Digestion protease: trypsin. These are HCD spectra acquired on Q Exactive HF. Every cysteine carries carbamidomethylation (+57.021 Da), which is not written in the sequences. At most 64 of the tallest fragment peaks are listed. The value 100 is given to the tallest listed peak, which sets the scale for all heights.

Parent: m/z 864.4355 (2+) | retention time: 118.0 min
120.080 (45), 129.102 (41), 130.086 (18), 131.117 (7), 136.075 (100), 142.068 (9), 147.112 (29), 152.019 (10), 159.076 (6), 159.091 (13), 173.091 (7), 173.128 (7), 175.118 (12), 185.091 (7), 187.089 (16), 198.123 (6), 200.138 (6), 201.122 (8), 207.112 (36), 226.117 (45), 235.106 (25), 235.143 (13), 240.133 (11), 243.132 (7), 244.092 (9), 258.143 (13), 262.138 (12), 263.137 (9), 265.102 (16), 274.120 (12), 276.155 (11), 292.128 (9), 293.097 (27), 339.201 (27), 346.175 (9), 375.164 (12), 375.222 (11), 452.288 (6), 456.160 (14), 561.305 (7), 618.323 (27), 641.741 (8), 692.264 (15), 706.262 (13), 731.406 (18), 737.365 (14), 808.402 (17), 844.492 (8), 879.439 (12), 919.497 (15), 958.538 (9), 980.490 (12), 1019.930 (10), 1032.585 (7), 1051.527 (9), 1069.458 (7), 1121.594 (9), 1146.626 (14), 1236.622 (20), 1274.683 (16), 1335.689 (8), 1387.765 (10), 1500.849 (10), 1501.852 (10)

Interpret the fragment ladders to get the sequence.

Precursor neutral mass is 1726.856 Da (m/z 864.4355, charge state 2+).

The y ladder begins at 19.018 (water plus a proton) and is read from the C-terminus:
y1 147.112: +128.094 = K
y2 262.138: +115.026 = D
y3 375.222: +113.084 = L/I
y4 561.305: +186.083 = W
y5 618.323: +57.018 = G
y6 731.406: +113.083 = L/I
y7 844.492: +113.086 = L/I
y8 958.538: +114.046 = N
y9 1121.594: +163.056 = Y
y10 1236.622: +115.028 = D
y11 1335.689: +99.067 = V
From the last y ion to the whole peptide (MH+): 392.17 = residues left unassigned

b ions read from the N-terminal end; the starting point is a proton (1.007):
b2 235.106: +234.099 = a gap that fits A + Y, or F + S, or H + P (order open)
b3 292.128: +57.022 = G

Across the two ladders, b 292.128 to the complement of y 1335.689: 101.05 = T

The steps fix [234.099 Da]GTVDYNLLGWLDK, where a mass stands for residues that they leave open. L stands for leucine or isoleucine, which have the same mass.

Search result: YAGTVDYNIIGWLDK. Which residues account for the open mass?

- YA: calculated 234.100, observed 234.099
Calculated mass 1726.857 Da; observed 1726.856 Da.

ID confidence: almost certain
Matched peaks: 129.10 -> y1-H2O; 130.09 -> y1-NH3; 136.08 -> imm(Y); 147.11 -> y1; 159.09 -> imm(W); 207.11 -> a2; 235.11 -> b2; 240.13 -> GTV-H2O internal; 258.14 -> GTV internal; 262.14 -> y2; 274.12 -> b3-H2O; 292.13 -> b3; 375.16 -> b4-H2O; 375.22 -> y3; 561.31 -> y4; 618.32 -> y5; 731.41 -> y6; 844.49 -> y7; 958.54 -> y8; 1121.59 -> y9; 1236.62 -> y10; 1335.69 -> y11